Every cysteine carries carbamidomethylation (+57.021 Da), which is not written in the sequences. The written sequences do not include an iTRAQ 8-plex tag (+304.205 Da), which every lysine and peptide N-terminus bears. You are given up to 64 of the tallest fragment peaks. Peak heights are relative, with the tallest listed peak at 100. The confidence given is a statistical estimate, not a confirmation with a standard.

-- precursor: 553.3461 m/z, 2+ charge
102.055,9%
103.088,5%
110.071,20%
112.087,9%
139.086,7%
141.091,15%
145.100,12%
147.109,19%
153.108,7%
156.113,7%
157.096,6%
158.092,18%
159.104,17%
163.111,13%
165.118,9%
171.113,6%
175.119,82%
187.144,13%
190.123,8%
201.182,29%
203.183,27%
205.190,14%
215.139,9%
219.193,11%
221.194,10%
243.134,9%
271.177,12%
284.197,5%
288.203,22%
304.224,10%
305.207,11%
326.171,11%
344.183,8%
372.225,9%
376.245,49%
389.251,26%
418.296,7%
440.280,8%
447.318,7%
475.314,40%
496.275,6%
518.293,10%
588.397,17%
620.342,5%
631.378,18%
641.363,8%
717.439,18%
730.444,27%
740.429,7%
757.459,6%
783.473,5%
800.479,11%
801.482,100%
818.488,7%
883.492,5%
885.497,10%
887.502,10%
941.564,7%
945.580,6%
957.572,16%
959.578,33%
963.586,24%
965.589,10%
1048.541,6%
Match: AVLETIR
Estimated probability: 98%
Modifications: only the fixed ones; Mass error: -3.0 ppm; Backbone bonds with an ion: 6 of 6
Ion assignments: 175.119 [y1]; 288.203 [y2]; 389.251 [y3]; 518.293 [y4]; 631.378 [y5]; 730.444 [y6]; 376.245 [b1]; 475.314 [b2]; 588.397 [b3]; 717.439 [b4]; 818.488 [b5]; 158.092 [y1-NH3]; 271.177 [y2-NH3]; 372.225 [y3-NH3]; 800.479 [b5-H2O]; 447.318 [a2]; 326.171 [int LET-H2O]; 344.183 [int LET]; 102.055 [imm E]; 112.087 [imm R-NH3]

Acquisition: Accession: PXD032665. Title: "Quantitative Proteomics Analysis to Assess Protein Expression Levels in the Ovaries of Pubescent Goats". The sample was taken from Capra hircus. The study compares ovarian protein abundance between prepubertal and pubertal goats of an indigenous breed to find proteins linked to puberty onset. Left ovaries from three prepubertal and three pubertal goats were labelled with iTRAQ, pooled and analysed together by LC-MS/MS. Conditions of this sample: strain: Anhui white goat; material: ovary; itraq mix: prepubertal and pubertal ovaries. Digestion of the proteins employed trypsin. Acquisition was done on Q Exactive HF.